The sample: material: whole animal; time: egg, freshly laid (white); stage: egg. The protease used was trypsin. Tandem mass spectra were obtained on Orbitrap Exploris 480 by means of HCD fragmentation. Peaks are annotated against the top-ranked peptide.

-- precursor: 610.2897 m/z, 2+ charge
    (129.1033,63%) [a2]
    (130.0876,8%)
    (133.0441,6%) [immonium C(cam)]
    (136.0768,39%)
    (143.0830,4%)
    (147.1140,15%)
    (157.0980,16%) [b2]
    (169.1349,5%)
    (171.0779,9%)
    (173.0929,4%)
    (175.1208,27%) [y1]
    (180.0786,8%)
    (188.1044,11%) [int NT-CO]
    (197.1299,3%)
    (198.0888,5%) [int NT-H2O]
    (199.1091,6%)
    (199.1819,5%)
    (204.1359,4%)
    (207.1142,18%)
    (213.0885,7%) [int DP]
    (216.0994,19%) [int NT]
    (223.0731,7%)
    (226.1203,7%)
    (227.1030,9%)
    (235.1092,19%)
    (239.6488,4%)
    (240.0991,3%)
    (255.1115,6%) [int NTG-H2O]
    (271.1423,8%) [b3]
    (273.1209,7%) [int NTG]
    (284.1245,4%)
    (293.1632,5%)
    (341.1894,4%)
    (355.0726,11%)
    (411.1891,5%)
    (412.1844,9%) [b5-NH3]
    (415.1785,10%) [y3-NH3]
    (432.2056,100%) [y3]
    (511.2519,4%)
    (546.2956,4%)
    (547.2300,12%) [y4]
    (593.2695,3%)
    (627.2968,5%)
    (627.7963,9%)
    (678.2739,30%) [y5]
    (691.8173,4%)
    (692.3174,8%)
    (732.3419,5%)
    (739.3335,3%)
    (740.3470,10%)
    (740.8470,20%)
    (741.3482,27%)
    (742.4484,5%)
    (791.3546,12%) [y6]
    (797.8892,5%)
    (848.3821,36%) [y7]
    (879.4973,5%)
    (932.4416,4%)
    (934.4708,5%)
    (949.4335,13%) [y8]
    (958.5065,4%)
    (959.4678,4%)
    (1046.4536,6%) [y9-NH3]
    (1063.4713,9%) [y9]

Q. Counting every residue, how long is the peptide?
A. A total of 11 residues.

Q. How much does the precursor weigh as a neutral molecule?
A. 1218.565 Da, which is the difference m/z − 1.00728 multiplied by 2.

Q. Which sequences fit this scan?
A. GVNTGIMDPC[Carbamidomethyl]R
Probability correct: 0.90

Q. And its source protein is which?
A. dihydropyrimidinase (A0A8R2C6F0), residues 376 to 386; it is shared, with other genes numbering 2.

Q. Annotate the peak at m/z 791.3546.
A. The peak at m/z 791.3546 is assigned to y6, which represents the last 6 residues (IMDPCR), charge 1+.